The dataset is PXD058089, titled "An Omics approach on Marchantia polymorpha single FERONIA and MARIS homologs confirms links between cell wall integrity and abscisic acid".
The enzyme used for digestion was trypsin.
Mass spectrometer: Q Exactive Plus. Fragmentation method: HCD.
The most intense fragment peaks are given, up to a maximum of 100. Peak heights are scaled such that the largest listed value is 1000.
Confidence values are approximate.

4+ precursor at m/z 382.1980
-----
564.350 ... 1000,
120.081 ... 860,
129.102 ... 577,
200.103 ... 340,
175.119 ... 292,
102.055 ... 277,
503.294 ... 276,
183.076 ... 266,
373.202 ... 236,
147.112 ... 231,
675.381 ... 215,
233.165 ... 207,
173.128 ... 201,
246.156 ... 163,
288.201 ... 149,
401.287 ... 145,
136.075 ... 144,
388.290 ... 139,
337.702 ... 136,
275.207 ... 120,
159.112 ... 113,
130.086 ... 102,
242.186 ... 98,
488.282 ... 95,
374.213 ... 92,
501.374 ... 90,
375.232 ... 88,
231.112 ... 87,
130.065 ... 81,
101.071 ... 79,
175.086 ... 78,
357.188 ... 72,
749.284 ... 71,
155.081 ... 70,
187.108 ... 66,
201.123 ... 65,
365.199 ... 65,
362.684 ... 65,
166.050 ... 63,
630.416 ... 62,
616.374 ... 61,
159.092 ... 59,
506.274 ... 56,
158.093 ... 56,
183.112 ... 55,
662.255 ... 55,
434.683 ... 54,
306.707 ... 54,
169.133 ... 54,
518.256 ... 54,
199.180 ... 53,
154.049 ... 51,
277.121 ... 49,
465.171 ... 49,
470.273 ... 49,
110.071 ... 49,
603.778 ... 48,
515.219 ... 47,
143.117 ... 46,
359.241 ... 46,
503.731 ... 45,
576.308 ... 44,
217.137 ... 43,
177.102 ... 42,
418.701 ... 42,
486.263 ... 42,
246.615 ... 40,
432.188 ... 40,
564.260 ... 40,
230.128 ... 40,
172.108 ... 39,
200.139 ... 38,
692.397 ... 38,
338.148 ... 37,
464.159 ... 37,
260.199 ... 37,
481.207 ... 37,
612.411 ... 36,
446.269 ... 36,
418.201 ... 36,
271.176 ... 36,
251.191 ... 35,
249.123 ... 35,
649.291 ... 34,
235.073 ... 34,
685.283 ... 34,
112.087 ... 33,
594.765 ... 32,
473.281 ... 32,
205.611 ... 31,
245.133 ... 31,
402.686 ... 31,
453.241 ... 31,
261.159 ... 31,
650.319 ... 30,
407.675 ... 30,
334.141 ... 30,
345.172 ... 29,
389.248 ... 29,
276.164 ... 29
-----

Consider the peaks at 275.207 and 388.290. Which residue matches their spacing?
The spacing comes out at 113.083. That corresponds to leucine or isoleucine (L/I), residue mass 113.084.

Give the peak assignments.
y1 +K (147.11), y2 +K (275.21), y3 +I (388.29), y4 +I (501.37), y4 2+ (251.19), y5 +E (630.42), y6 2+ +F (389.25), y8 2+ +GG (446.27), b2 +SM[Oxidation] (235.07), b7 (749.28), y1-H2O (129.10), y1-NH3 (130.09), y5-H2O (612.41), y5-H2O 2+ (306.71), b7-CH4SO (685.28), immonium E (102.06), immonium R-NH3 (112.09), immonium F (120.08)

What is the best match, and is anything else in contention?
1. SM[Oxidation]REDGGFEIIKK - very high

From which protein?
Glutamine synthetase (AXG93_1052s1080, A0A176VVX0), residues 257 to 269 (other genes whose proteins hold it: 1).

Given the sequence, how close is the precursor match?
The expected m/z is 382.1974, making the error +1.5 ppm.

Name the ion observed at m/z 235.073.
The annotation at m/z 235.073 is b2, which stands for the first 2 residues (SM), charge 1+.

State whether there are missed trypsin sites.
Yes; the enzyme missed 2, after R3 and K12.